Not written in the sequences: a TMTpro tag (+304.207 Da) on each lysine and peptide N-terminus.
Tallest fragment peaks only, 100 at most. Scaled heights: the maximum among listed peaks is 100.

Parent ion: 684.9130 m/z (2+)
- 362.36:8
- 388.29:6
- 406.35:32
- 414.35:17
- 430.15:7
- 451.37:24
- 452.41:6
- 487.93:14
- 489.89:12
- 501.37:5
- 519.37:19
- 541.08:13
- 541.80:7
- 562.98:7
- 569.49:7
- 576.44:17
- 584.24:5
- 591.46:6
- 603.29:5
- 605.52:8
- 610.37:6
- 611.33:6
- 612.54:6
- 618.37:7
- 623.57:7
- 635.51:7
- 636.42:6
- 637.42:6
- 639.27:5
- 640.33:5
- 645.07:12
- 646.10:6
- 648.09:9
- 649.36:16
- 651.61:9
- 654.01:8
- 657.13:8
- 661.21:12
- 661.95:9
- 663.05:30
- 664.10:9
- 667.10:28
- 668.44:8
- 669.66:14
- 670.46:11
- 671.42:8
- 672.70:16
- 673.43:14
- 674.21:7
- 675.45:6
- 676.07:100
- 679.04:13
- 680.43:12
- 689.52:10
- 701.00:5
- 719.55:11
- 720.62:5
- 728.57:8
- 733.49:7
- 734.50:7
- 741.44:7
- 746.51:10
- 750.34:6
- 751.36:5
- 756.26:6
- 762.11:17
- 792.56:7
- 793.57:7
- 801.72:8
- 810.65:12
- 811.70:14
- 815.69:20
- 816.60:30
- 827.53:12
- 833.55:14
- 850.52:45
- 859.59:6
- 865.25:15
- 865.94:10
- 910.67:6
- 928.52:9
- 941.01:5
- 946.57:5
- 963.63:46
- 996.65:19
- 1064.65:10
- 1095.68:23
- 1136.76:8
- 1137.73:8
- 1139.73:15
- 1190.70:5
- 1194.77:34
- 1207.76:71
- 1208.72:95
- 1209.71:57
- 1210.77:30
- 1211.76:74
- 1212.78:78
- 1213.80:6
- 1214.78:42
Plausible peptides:
1. TIGIGSYVVR - secure
Calculated monoisotopic mass: 1367.8097 Da; Mass error: +1.2 ppm; Explained intensity: 25%; Bonds covered: 9 of 9; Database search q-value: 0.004; From protein: Acetyl-CoA carboxylase, isoform A (Acc, A1Z784); Residues: 1955-1964; Taxon: Drosophila melanogaster; Measured neutral mass: 1367.811 Da; Order not shown by the fragments: none
Assigned peaks: 406.35 is b1, 501.37 is b2-H2O, 519.37 is b2, 576.44 is b3, 676.07 is parent-H2O++, 680.43 is y6, 689.52 is b4, 728.57 is b5-H2O, 746.51 is b5, 793.57 is y7, 833.55 is b6, 850.52 is y8, 946.57 is y9-NH3, 963.63 is y9, 996.65 is b7, 1095.68 is b8, 1194.77 is b9

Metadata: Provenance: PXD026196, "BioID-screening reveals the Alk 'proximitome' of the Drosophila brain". The sample is from Drosophila melanogaster. The sample: material: larval brain; extract: streptavidin pull-down of biotinylated proteins. Digest: trypsin. The spectra come from Orbitrap Fusion Lumos, and fragmentation was by CID. Fragments were measured at unit resolution, so match them within 0.5 m/z.